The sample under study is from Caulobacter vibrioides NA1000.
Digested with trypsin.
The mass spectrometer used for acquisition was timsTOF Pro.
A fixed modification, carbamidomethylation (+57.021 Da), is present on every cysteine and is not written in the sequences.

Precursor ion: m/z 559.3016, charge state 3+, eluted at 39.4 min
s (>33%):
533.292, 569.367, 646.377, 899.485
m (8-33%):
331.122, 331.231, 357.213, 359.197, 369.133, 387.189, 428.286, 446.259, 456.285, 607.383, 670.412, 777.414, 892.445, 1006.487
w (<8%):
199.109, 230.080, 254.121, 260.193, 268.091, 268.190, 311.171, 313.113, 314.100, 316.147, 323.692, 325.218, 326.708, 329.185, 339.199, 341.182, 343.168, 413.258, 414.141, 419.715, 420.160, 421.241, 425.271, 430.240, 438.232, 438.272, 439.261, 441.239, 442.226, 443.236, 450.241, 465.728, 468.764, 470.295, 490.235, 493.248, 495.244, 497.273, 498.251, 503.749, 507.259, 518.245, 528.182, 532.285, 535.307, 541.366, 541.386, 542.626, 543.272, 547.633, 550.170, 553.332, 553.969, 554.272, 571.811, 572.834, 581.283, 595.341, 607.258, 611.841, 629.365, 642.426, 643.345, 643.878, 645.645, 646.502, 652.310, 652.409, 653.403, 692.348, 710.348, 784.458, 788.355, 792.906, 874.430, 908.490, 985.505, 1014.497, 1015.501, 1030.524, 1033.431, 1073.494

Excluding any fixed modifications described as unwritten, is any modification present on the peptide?
None.

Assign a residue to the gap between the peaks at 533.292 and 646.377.
They sit 113.085 apart, and that matches leucine or isoleucine (L/I) (residue mass 113.084).

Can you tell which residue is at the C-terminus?
K = lysine.

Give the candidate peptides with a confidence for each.
KLDVITNDMLSDALK
Posterior probability: 99%

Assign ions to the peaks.
533.292 → y5
646.377 → y6
569.367 → b5
899.485 → b8
777.414 → y7
456.285 → b4
387.189 → internal LSDA
428.286 → a4
446.259 → y4
670.412 → b6
892.445 → y8
331.231 → y3
1006.487 → y9
357.213 → b3
554.272 → y10²⁺
1030.524 → b9
441.239 → b8-H2O²⁺
784.458 → b7
652.409 → b6-H2O
450.241 → b8²⁺
503.749 → y9²⁺
439.261 → b4-NH3
507.259 → b9-NH3²⁺
874.430 → y8-H2O
326.708 → b6-H2O²⁺
339.199 → b3-H2O
323.692 → y6²⁺
438.272 → b4-H2O
260.193 → y2

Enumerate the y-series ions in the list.
y2, y3, y4, y5, y6, y7, y8, y9 and y10.

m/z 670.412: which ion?
m/z 670.412 represents b6, namely the first 6 residues (KLDVIT), charge 1+.

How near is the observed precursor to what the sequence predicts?
Theoretical m/z 559.3027; mass error -1.9 ppm.